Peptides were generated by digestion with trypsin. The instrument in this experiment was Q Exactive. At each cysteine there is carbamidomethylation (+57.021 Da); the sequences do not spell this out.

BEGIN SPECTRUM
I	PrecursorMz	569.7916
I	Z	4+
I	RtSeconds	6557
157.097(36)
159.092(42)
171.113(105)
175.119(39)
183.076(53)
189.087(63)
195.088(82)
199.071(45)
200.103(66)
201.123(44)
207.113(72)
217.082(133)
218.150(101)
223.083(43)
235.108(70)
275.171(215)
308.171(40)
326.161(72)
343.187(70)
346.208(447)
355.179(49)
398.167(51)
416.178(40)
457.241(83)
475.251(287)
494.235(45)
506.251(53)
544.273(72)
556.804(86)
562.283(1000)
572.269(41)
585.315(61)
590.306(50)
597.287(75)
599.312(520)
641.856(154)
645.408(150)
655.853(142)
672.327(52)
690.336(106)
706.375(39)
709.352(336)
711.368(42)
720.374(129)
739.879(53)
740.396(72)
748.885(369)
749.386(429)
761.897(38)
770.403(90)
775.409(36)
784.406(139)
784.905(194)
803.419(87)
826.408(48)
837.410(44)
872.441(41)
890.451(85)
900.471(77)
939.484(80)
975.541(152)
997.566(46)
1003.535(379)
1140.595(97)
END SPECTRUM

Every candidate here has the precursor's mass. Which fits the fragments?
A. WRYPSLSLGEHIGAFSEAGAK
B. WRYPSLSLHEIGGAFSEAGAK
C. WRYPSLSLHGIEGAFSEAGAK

Option C. b and y ions matched to peaks: 18 for A, 18 for B and 20 for C.

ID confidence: 0.99
Annotation: 218.150 = y2, 275.171 = y3, 346.208 = y4, 475.251 = y5, 562.283 = y6, 709.352 = y7, 355.179 = y7²⁺, 837.410 = y9, 343.187 = b2, 506.251 = b3, 690.336 = b5, 803.419 = b6, 890.451 = b7, 1003.535 = b8, 1140.595 = b9, 599.312 = b10²⁺, 655.853 = b11²⁺, 720.374 = b12²⁺, 748.885 = b13²⁺, 784.406 = b14²⁺, 201.123 = y2-NH3, 457.241 = y5-H2O, 544.273 = y6-H2O, 784.905 = y16-H2O²⁺, 326.161 = b2-NH3, 672.327 = b5-H2O, 872.441 = b7-H2O, 590.306 = b10-H2O²⁺, 711.368 = b12-H2O²⁺, 739.879 = b13-H2O²⁺, 975.541 = a8, 171.113 = int GI, 189.087 = int SE-CO, 195.088 = int HG, 199.071 = int SE-H2O, 200.103 = int AGA, 207.113 = int FS-CO, 217.082 = int SE, 235.108 = int FS, 308.171 = int LHG, 159.092 = imm W, 749.386 = b13²⁺ iso1